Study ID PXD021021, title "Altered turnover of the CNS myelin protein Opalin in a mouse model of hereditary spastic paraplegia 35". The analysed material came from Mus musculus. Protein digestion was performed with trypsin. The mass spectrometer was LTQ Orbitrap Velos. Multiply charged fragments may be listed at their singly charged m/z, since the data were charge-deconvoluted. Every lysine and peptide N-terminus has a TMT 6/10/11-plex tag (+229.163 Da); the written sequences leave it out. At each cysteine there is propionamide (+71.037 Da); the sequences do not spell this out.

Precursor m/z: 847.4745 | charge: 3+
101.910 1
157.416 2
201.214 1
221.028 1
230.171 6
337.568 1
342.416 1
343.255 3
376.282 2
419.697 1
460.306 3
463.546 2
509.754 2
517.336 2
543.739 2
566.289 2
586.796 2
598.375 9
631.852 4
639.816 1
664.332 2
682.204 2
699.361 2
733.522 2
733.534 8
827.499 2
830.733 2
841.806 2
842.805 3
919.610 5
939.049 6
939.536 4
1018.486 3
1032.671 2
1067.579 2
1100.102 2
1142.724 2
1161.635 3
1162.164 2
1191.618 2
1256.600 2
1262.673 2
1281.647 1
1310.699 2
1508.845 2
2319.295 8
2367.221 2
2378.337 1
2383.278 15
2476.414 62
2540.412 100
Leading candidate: LM(+15.99)CPQEIVDYIADKK (very likely)
Modified residues: oxidation on M2; Molecular formula: C105[13C]12H193N22[15N]3O32S2; Error: +0.7 ppm; Matched intensity: 50%; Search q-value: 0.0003; Protein: Acyl carrier protein, mitochondrial (Ndufab1, Q9CR21); Position in protein: 138-152; Measured neutral mass: 2539.402 Da
Explained peaks:
101.910 1 none
157.416 2 none
201.214 1 none
221.028 1 none
230.171 6 whole tag
337.568 1 none
342.416 1 none
343.255 3 b1
376.282 2 y1
419.697 1 none
460.306 3 y4++
463.546 2 none
509.754 2 none
517.336 2 none
543.739 2 none
566.289 2 none
586.796 2 none
598.375 9 y6++
631.852 4 none
639.816 1 none
664.332 2 b3
682.204 2 none
699.361 2 none
733.522 2 none
733.534 8 y2
827.499 2 none
830.733 2 none
841.806 2 parent-NH3+++
842.805 3 none
919.610 5 y4
939.049 6 y12++
939.536 4 none
1018.486 3 b6
1032.671 2 y5
1067.579 2 b7-CH4SO
1100.102 2 none
1142.724 2 none
1161.635 3 none
1162.164 2 none
1191.618 2 none
1256.600 2 none
1262.673 2 none
1281.647 1 none
1310.699 2 none
1508.845 2 none
2319.295 8 none
2367.221 2 none
2378.337 1 none
2383.278 15 none
2476.414 62 none
2540.412 100 parent